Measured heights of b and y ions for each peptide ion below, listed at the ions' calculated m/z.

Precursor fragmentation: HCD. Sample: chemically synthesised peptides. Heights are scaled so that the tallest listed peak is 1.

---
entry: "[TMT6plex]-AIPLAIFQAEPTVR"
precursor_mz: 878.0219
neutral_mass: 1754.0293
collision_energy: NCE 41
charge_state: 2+
peaks:
- [175.119, 0.150, "y1"]
- [274.187, 0.030, "y2"]
- [301.207, 1.000, "b1"]
- [414.291, 0.360, "b2"]
- [472.288, 0.300, "y4"]
- [511.344, 0.020, "b3"]
- [601.330, 0.020, "y5"]
- [624.428, 0.070, "b4"]
- [672.367, 0.030, "y6"]
- [695.465, 0.130, "b5"]
- [800.426, 0.020, "y7"]
- [808.549, 0.060, "b6"]
- [947.495, 0.040, "y8"]
- [955.618, 0.020, "b7"]
- [1060.579, 0.030, "y9"]
- [1131.616, 0.030, "y10"]
- [1244.700, 0.020, "y11"]
- [1341.753, 0.160, "y12"]
- [1454.837, 0.020, "y13"]

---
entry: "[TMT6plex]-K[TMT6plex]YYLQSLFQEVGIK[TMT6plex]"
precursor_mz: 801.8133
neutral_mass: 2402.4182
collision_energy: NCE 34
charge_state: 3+
peaks:
- [294.218, 0.020, "b1(2+)"]
- [375.749, 0.040, "b2(2+)"]
- [376.276, 0.530, "y1"]
- [451.779, 0.020, "y6(2+)"]
- [457.281, 0.150, "b3(2+)"]
- [489.360, 0.180, "y2"]
- [513.823, 0.190, "b4(2+)"]
- [525.313, 0.020, "y7(2+)"]
- [546.381, 1.000, "y3"]
- [577.852, 0.490, "b5(2+)"]
- [587.428, 0.040, "b1"]
- [621.368, 0.840, "b6(2+)"]
- [645.450, 0.480, "y4"]
- [677.910, 0.760, "b7(2+)"]
- [750.491, 0.020, "b2"]
- [751.445, 0.520, "b8(2+)"]
- [774.492, 0.330, "y5"]
- [815.474, 0.460, "b9(2+)"]
- [879.995, 0.520, "b10(2+)"]
- [902.551, 0.210, "y6"]
- [913.555, 0.030, "b3"]
- [929.529, 0.150, "b11(2+)"]
- [958.040, 0.080, "b12(2+)"]
- [1014.582, 0.040, "b13(2+)"]
- [1026.639, 0.040, "b4"]
- [1049.619, 0.160, "y7"]
- [1154.697, 0.040, "b5"]
- [1162.703, 0.020, "y8"]
- [1241.729, 0.030, "b6"]
- [1249.735, 0.040, "y9"]
- [1354.813, 0.030, "b7"]
- [1377.794, 0.010, "y10"]
- [1501.882, 0.020, "b8"]

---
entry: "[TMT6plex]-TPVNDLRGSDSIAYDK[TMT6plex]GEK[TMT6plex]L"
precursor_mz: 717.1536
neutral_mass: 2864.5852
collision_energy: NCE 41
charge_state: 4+
peaks:
- [132.102, 0.040, "y1"]
- [331.218, 0.830, "b1"]
- [489.360, 0.270, "y2"]
- [513.301, 0.100, "b7(2+)"]
- [516.845, 0.630, "y5(2+)"]
- [527.339, 0.210, "b3"]
- [574.358, 0.100, "y6(2+)"]
- [595.333, 0.100, "y12(3+)"]
- [618.402, 0.080, "y3"]
- [641.382, 0.180, "b4"]
- [642.841, 0.320, "b10(2+)"]
- [655.890, 0.130, "y7(2+)"]
- [666.374, 0.090, "y14(3+)"]
- [675.424, 0.180, "y4"]
- [686.357, 0.070, "b11(2+)"]
- [691.408, 0.200, "y8(2+)"]
- [704.068, 0.890, "y15(3+)"]
- [756.409, 1.000, "b5"]
- [791.466, 0.290, "y10(2+)"]
- [845.799, 0.140, "y19(3+)"]
- [917.463, 0.170, "b15(2+)"]
- [921.006, 0.260, "y13(2+)"]
- [1268.195, 0.060, "y19(2+)"]

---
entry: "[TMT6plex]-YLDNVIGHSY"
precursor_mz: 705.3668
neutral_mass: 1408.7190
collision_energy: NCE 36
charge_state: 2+
peaks:
- [182.081, 0.020, "y1"]
- [269.113, 0.040, "y2"]
- [393.234, 0.120, "b1"]
- [406.172, 0.120, "y3"]
- [463.194, 0.080, "y4"]
- [506.318, 0.090, "b2"]
- [571.314, 0.040, "b8(2+)"]
- [576.278, 0.030, "y5"]
- [614.830, 0.060, "b9(2+)"]
- [621.345, 0.460, "b3"]
- [735.387, 1.000, "b4"]
- [834.456, 0.940, "b5"]
- [947.540, 0.380, "b6"]
- [1004.561, 0.650, "b7"]

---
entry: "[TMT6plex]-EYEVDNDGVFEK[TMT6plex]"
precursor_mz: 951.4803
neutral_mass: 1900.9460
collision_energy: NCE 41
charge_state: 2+
peaks:
- [359.213, 1.000, "b1"]
- [376.276, 0.550, "y1"]
- [505.318, 0.280, "y2"]
- [522.276, 0.490, "b2"]
- [651.319, 0.950, "b3"]
- [652.387, 0.290, "y3"]
- [750.387, 0.180, "b4"]
- [751.455, 0.050, "y4"]
- [808.477, 0.300, "y5"]
- [865.414, 0.400, "b5"]
- [923.504, 0.050, "y6"]
- [979.457, 0.080, "b6"]
- [1037.547, 0.060, "y7"]
- [1094.484, 0.220, "b7"]
- [1151.505, 0.170, "b8"]
- [1250.574, 0.040, "b9"]

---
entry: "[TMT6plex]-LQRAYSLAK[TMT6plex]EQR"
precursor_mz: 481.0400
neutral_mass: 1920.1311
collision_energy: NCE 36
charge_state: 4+
peaks:
- [175.119, 0.267, "y1"]
- [303.178, 0.733, "y2"]
- [314.211, 0.200, "b3(2+)"]
- [343.254, 0.200, "b1"]
- [430.761, 0.133, "y5(2+)"]
- [431.261, 0.133, "b5(2+)"]
- [471.313, 0.133, "b2"]
- [474.777, 0.200, "b6(2+)"]
- [487.303, 0.200, "y6(2+)"]
- [497.313, 0.400, "b9(3+)"]
- [530.819, 0.533, "y7(2+)"]
- [531.319, 0.800, "b7(2+)"]
- [540.328, 1.000, "b10(3+)"]
- [583.014, 0.467, "b11(3+)"]
- [612.351, 0.333, "y8(2+)"]
- [647.869, 0.333, "y9(2+)"]